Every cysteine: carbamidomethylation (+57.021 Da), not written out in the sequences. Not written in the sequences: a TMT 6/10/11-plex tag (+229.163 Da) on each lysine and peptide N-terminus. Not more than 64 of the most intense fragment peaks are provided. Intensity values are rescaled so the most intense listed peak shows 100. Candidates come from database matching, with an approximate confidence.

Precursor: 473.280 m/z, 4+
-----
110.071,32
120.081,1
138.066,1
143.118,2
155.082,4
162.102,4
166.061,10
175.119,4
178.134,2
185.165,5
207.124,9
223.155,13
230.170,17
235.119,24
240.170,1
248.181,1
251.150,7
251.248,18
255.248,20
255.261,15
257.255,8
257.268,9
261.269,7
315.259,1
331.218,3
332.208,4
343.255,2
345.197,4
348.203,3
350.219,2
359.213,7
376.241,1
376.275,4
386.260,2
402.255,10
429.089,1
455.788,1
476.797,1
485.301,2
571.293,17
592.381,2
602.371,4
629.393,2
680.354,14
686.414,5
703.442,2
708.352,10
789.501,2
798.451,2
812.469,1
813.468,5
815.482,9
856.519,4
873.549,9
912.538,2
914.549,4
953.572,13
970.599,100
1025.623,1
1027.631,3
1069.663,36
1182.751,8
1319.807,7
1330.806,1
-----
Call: EDPHIVPGIGNKR (firm)
Modifications: only the fixed ones
Calculated mass: 1889.0889 Da
Protein: Cytochrome c oxidase subunit 5B, mitochondrial (A0A3Q2CEI9)
Location: 72-84
Protein's organism: Cyprinodon variegatus
Precursor neutral mass: 1889.091 Da
Peaks accounted for:
ion	m/z
imm. H	110.071
int. PG	155.082
y1	175.119
int. PH-CO	207.124
int. HI-CO	223.155
cleaved tag	230.170
int. PH	235.119
int. HI	251.150
a1	331.218
int. PHI	348.203
int. HIV	350.219
b1	359.213
b3	571.293
y3-NH3	629.393
a4	680.354
y4-NH3	686.414
y4	703.442
b4	708.352
y6-NH3	856.519
y6	873.549
y7-NH3	953.572
y7	970.599
y8	1069.663
y9	1182.751
y10	1319.807

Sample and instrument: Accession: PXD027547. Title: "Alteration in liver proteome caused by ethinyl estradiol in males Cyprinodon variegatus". The analysed material came from Cyprinodon variegatus. The sample: run type: fraction series; material: liver; sex: male; TMT mix: 5 ethinyl estradiol 100 ng/L pools and 5 solvent control (DMSO) pools; time: 7 days exposure. The protease here was trypsin. The instrument in this experiment was LTQ Orbitrap Elite.